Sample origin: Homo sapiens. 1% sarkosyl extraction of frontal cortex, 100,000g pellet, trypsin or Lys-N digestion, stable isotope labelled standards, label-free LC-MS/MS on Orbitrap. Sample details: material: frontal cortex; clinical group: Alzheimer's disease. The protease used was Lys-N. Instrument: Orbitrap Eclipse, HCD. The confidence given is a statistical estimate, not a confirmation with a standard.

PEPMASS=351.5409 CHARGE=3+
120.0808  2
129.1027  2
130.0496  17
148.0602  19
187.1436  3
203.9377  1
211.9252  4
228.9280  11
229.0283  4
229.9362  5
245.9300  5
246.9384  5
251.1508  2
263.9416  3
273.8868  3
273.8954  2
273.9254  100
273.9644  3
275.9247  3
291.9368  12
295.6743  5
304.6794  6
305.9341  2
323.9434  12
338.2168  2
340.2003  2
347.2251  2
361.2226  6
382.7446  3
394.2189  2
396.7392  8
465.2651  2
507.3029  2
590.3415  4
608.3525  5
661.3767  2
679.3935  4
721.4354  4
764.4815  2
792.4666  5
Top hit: KQHITLALE
ID confidence: 0.99
PTMs: none | Monoisotopic mass: 1051.6026 Da | Precursor error: -1.6 ppm | Matched intensity: 30% | Bonds covered: 6 of 8 | Measured neutral mass: 1051.601 Da | Order not fixed by the main ion series: K1-H3
Annotation: 120.08 b2-H2O++, 130.05 y1-H2O, 148.06 y1, 295.67 b5-H2O++, 304.68 b5++, 361.22 b6++, 394.22 b3, 396.74 b7++, 507.30 b4, 590.34 b5-H2O, 608.35 b5, 721.44 b6, 764.48 a7, 792.47 b7